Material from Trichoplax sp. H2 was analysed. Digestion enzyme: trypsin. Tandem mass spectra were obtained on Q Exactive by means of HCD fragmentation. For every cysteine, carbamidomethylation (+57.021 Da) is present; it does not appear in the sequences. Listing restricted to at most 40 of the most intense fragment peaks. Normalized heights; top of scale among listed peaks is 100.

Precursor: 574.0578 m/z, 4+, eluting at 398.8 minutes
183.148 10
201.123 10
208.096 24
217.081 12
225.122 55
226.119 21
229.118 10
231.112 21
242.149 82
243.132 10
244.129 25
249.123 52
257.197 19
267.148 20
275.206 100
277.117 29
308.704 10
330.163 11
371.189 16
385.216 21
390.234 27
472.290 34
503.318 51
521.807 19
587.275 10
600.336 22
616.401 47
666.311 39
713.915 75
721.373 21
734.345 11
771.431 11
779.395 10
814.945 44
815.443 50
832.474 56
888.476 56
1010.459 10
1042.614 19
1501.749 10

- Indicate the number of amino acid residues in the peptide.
  A total of 19 residues.

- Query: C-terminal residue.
  K (lysine).

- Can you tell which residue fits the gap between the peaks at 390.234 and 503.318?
  The gap is 113.084, which matches leucine or isoleucine (L/I), residue mass 113.084.

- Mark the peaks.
  275.206 [y2+ +KK], 390.234 [y3+ +D], 503.318 [y4+ +L], 616.401 [y5+ +L], 308.704 [y5++], 832.474 [y7+ +SE], 1042.614 [y9+ +PL], 521.807 [y9++], 713.915 [y12++ +IRD], 771.431 [y13++ +D], 814.945 [y14++ +S], 888.476 [y15++ +F], 242.149 [b2+ +LQ], 371.189 [b3+ +E], 257.197 [y2-H2O+], 815.443 [y7-NH3+], 225.122 [b2-NH3+], 734.345 [b6-H2O+], 666.311 [b11-NH3++], 201.123 [int(LS)], 217.081 [int(SE)], 229.118 [int(DI)], 243.132 [int(EL)], 244.129 [int(DK)], 249.123 [int(EF-CO)], 277.117 [int(EF)], 330.163 [int(LSE)], 385.216 [int(DIR)]

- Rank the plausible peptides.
  LQEFFSDIRDPLSELLDKK, probability 99%

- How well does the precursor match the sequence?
  The computed m/z is 574.0573; the error is therefore +0.8 ppm.

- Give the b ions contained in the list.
  b2 and b3.